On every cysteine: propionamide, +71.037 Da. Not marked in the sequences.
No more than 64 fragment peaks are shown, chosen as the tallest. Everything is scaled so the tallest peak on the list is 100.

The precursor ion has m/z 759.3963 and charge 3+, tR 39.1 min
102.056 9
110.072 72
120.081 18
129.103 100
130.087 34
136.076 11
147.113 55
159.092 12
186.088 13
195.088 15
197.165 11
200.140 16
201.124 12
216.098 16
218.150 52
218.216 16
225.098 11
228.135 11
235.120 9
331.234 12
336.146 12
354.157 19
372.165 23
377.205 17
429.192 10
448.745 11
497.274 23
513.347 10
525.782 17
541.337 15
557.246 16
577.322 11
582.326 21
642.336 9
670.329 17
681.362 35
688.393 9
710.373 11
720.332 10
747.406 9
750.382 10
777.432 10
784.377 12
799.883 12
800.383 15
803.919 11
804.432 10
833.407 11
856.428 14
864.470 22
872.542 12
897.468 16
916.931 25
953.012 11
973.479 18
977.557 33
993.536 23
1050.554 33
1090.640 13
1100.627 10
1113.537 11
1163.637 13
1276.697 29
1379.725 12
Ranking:
1) FSHGQINLSELGPHADELLAK [0.99]
Formula: C101H158N28O32 | Theoretical neutral mass: 2275.1597 Da | Matched intensity: 72% | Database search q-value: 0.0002 | Precursor neutral mass: 2275.167 Da
Annotation:
ion	m/z
imm(E)	102.056
imm(H)	110.072
imm(F)	120.081
y1-H2O	129.103
y1-NH3	130.087
y1	147.113
int(GQ)	186.088
int(HG)	195.088
y2-H2O	200.140
y2-NH3	201.124
y2	218.150
int(SH)	225.098
int(IN)	228.135
int(PH)	235.120
y3	331.234
b3-H2O	354.157
b3	372.165
b4	429.192
y8²⁺	448.745
y9²⁺	497.274
y10²⁺	525.782
b5	557.246
y11²⁺	582.326
a6	642.336
b6	670.329
y13-H2O²⁺	681.362
y6	688.393
y20³⁺	710.373
b14-H2O²⁺	750.382
b7	784.377
y15²⁺	803.919
b8	897.468
b17²⁺	916.931
y18²⁺	953.012
b18²⁺	973.479
y9	993.536
y10	1050.554
b10	1113.537
y11	1163.637
y13	1379.725
Probable second peptide in the scan: KIDAIISSLSITEK, 2+, precursor 759.44. Ions: y3 377.205, b5 541.337, y5 577.322, y7 777.432, y8 864.470, y9 977.557, y10 1090.640, y12 1276.697

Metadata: Protease for the digest: trypsin. These spectra were measured on Q Exactive.